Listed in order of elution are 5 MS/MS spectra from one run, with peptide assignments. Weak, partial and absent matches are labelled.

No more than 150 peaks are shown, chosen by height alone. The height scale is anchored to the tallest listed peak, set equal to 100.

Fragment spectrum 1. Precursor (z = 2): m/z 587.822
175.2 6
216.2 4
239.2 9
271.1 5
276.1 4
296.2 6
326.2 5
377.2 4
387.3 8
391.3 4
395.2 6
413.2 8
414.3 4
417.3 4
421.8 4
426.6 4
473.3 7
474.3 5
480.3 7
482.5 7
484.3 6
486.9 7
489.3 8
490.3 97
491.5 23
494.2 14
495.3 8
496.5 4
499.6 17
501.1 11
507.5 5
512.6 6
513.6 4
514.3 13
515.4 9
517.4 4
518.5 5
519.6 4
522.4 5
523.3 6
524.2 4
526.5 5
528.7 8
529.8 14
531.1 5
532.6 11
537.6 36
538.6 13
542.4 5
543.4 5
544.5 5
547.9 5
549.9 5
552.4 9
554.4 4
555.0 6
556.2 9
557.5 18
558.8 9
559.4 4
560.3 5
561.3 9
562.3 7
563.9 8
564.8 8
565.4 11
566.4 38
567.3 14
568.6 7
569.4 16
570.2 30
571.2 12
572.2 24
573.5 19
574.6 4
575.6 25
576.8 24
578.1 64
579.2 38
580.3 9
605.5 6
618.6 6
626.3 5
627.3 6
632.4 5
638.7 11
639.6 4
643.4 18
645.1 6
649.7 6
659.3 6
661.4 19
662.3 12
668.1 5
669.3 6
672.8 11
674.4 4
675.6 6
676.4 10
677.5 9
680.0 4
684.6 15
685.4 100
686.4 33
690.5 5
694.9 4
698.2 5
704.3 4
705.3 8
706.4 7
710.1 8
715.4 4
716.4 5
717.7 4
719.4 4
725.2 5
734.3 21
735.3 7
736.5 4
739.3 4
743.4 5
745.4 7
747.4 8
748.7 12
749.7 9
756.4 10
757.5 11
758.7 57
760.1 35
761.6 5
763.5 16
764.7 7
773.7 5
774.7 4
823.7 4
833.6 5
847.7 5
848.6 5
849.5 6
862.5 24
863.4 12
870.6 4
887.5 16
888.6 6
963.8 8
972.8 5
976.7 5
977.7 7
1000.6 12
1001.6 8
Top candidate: (+57.02)-VRVSADAMLR
Probability correct: 0.60
Matched peaks: 175.2 y1 | 296.2 b2-NH3 | 473.3 y4-NH3 | 490.3 y4 | 552.4 b5-H2O | 676.4 y6 | 685.4 b6 | 686.4 b6 isotope | 745.4 y7-H2O | 756.4 b7 | 763.5 y7 | 862.5 y8 | 863.4 y8 isotope | 887.5 b8 | 888.6 b8 isotope | 1000.6 b9

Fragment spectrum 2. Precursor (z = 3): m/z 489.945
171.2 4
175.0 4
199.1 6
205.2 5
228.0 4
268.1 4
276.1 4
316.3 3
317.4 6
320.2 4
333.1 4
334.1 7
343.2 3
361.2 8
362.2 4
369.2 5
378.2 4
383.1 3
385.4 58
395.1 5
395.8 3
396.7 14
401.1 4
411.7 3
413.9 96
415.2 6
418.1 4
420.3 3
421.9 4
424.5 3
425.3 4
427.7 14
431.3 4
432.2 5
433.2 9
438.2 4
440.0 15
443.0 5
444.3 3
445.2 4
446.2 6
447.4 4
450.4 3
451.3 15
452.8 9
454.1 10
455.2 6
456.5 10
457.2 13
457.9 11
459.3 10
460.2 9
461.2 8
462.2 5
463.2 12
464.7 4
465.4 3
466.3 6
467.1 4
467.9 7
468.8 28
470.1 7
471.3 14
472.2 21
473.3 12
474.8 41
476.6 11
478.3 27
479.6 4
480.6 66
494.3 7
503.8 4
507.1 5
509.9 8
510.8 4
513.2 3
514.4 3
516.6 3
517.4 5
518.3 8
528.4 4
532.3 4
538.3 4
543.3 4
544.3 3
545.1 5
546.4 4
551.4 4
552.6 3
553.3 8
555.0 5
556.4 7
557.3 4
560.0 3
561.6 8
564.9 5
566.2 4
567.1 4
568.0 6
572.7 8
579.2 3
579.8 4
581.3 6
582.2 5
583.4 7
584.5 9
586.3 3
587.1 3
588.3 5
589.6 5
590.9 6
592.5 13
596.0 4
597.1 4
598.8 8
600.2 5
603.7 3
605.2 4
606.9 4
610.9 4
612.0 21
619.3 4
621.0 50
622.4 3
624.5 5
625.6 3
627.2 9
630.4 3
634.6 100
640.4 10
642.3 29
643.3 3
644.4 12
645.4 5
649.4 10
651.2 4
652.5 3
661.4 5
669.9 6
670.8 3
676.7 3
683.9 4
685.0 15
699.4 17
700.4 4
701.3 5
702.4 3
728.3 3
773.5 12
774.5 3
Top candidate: none found

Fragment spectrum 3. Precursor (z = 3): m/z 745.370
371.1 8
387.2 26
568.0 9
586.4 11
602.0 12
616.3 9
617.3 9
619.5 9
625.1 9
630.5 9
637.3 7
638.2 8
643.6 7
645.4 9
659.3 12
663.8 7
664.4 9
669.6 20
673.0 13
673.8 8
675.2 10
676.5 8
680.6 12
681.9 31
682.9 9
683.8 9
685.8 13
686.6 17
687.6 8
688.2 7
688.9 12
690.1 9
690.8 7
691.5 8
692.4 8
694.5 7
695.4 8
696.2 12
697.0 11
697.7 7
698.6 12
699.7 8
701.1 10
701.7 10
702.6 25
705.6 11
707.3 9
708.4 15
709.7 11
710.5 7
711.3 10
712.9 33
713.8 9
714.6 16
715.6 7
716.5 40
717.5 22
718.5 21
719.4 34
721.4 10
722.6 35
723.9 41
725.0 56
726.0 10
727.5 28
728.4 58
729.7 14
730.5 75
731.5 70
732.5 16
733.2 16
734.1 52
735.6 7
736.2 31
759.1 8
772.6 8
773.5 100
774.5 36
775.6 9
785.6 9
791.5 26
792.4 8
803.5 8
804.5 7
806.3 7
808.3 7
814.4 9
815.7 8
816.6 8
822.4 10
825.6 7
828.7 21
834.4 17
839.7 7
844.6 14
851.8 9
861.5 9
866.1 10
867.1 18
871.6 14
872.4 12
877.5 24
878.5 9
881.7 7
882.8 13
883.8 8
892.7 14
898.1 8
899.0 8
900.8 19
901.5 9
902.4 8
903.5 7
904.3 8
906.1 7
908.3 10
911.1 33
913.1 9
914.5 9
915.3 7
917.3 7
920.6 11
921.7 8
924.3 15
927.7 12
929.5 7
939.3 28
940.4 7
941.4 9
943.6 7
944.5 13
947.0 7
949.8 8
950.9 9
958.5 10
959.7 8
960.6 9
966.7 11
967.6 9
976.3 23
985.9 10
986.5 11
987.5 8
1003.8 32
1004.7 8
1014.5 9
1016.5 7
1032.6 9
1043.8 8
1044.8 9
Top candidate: EVC(+57.02)LKC(+57.02)EISENVPGK(+57.02)WTK
Probability correct: 0.70
Matched peaks: 602.0 y10++ | 619.5 y4 | 630.5 b5 | 681.9 b11++ | 722.6 y12++ or b12-H2O++ | 773.5 y6 | 774.5 y6 isotope | 867.1 y14++ | 986.5 y8 | 987.5 y8 isotope | 1003.8 y16++ | 1032.6 b8

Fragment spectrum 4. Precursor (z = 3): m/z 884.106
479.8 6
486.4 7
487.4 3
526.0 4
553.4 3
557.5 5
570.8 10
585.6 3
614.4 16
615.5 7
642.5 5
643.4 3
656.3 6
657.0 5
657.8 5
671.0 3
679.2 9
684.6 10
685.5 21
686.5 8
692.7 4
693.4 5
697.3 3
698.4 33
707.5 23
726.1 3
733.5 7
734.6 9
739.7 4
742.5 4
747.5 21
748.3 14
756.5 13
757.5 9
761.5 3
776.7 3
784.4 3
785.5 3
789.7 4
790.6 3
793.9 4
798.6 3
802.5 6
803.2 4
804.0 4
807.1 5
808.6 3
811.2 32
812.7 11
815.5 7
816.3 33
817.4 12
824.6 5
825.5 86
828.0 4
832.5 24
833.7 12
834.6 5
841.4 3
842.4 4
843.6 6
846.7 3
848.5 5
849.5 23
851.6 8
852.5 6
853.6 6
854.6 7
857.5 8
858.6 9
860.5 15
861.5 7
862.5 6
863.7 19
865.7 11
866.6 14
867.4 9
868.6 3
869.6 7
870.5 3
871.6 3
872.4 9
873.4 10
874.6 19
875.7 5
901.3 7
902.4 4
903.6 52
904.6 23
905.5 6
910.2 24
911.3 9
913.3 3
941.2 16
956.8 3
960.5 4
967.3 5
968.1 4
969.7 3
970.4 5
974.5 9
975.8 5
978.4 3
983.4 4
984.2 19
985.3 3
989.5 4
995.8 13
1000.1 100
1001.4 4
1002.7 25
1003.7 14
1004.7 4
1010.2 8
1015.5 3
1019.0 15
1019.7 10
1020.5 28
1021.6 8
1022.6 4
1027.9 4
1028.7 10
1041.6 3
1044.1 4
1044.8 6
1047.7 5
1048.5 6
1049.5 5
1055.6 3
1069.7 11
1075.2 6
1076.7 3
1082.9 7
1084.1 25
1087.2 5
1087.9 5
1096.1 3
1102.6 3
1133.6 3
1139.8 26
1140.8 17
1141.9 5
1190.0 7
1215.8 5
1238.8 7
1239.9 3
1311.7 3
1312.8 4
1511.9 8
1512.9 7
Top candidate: C(+39.99)TYRPVMEGPHTVHVAFAGAPITR
Probability correct: 0.60
Matched peaks: 486.4 y4 | 487.4 y4 isotope | 557.5 y5 | 614.4 y6 | 615.5 y6 isotope | 685.5 y7 | 686.5 y7 isotope | 747.5 b13-H2O++ | 756.5 b13++ | 816.3 y16++ | 832.5 y8 | 833.7 y8 isotope | 865.7 b15-H2O++ | 873.4 b7-H2O | 874.6 b15++ | 903.6 y9 | 904.6 y9 isotope | 910.2 b16++ | 974.5 b17-H2O++ | 995.8 y19++ | 1002.7 y10 | 1003.7 y10 isotope | 1010.2 b18-H2O++ | 1019.0 b18++ | 1020.5 b8 | 1021.6 b8 isotope | 1139.8 y11 | 1140.8 y11 isotope | 1311.7 b11 | 1511.9 b13 | 1512.9 b13 isotope

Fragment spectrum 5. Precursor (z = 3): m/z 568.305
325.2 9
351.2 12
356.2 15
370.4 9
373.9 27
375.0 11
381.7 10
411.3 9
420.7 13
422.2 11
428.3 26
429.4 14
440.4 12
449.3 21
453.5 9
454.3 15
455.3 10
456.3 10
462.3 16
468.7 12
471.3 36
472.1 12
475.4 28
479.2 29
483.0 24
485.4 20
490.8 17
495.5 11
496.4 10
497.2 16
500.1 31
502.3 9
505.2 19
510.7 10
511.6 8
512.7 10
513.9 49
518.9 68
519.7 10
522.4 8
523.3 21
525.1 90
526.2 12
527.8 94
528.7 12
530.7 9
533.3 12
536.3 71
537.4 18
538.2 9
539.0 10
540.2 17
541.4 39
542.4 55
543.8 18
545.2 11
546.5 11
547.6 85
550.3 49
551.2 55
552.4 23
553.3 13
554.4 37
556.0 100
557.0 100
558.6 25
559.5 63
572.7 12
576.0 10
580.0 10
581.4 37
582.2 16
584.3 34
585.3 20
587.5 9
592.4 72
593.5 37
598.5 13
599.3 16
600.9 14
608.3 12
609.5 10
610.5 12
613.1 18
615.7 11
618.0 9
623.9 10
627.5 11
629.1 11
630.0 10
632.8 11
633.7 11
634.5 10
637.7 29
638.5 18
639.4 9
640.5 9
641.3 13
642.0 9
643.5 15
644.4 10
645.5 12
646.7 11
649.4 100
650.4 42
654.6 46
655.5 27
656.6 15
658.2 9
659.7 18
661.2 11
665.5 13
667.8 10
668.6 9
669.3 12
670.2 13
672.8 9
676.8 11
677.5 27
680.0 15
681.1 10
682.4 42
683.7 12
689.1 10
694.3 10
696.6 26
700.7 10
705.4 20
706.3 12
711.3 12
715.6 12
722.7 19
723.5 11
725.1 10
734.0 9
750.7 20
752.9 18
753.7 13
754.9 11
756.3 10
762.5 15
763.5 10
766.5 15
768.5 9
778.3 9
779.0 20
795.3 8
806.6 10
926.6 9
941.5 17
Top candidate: none found

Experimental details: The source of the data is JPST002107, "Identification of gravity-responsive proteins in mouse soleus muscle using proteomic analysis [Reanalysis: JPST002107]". Species of origin: Mus musculus. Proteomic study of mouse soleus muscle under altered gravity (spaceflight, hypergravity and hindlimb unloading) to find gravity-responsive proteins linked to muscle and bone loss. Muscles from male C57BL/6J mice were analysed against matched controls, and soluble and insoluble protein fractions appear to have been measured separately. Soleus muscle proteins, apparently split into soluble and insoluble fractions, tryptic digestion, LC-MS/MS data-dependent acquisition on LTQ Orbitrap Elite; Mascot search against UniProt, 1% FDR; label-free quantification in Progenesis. Conditions of this sample: strain: C57BL/6J; material: soleus muscle; treatment: hindlimb unloading. The digesting enzyme was trypsin. Source instrument: LTQ Orbitrap Elite. Fragments were measured at unit resolution, so match them within 0.5 m/z.